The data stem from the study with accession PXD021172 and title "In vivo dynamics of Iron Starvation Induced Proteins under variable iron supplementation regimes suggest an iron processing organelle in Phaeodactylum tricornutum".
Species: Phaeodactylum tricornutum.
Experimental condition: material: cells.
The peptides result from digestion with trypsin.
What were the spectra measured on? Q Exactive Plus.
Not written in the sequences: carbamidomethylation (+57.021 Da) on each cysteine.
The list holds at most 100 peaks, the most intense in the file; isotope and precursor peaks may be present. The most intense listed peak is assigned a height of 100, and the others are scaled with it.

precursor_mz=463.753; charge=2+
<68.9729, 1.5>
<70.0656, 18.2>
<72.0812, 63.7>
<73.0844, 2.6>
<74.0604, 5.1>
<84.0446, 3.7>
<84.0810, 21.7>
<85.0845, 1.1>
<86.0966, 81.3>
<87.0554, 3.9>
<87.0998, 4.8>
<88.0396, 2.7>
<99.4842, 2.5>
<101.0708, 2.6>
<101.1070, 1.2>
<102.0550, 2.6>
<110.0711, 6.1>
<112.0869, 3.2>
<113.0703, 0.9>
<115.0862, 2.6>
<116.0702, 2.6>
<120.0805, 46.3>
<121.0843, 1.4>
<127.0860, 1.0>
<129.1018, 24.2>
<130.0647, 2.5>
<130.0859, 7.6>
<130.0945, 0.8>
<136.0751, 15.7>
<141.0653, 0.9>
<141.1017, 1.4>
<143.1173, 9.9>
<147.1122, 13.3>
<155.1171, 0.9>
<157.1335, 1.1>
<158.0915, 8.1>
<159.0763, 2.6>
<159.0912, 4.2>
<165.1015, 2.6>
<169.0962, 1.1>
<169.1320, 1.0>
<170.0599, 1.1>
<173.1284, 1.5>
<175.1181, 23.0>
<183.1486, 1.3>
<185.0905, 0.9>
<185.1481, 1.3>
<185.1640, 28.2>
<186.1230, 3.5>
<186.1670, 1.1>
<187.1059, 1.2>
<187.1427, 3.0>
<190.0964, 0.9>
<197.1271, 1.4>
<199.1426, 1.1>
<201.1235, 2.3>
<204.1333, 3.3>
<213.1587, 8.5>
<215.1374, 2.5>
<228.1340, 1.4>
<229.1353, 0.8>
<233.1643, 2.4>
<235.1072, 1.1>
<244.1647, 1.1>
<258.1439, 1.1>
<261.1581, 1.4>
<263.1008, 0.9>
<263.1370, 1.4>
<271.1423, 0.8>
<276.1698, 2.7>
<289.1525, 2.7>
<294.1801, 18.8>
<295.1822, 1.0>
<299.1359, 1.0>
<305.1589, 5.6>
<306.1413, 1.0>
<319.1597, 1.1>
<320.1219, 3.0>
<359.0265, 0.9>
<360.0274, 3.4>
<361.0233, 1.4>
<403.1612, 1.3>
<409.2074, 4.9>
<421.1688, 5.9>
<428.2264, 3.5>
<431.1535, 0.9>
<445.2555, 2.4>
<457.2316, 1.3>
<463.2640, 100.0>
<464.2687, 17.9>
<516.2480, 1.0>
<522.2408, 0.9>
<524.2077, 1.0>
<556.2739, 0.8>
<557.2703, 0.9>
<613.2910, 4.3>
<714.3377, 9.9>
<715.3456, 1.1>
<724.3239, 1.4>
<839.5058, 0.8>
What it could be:
  VLTGFDFK 99%
PTMs: none | Molecular formula: C45H67N9O12 | Source protein: Uncharacterized protein (PHATRDRAFT_48457, B7G772) | Position in protein: 311-318 | Precursor neutral mass: 925.491 Da
Assignments: 72.0812 [imm. V] | 73.0844 [imm. V iso1] | 74.0604 [imm. T] | 84.0810 [imm. K-NH3] | 85.0845 [imm. K-NH3 iso1] | 86.0966 [imm. L/I] | 87.0998 [imm. L/I iso1] | 88.0396 [imm. D] | 101.1070 [imm. K] | 120.0805 [imm. F] | 121.0843 [imm. F iso1] | 129.1018 [y(1)-H2O] | 130.0859 [y(1)-NH3] | 141.0653 [int TG-H2O] | 147.1122 [y(1)] | 159.0763 [int TG] | 185.1640 [a(2)] | 186.1670 [a(2) iso1] | 187.1427 [int LT-CO] | 197.1271 [int LT-H2O] | 213.1587 [b(2)] | 215.1374 [int LT] | 235.1072 [int FD-CO] | 263.1008 [int FD] | 276.1698 [y(2)-H2O] | 294.1801 [y(2)] | 295.1822 [y(2) iso1] | 306.1413 [int TGF] | 320.1219 [int GFD] | 409.2074 [y(3)] | 421.1688 [int TGFD] | 556.2739 [y(4)] | 613.2910 [y(5)] | 714.3377 [y(6)] | 715.3456 [y(6) iso1]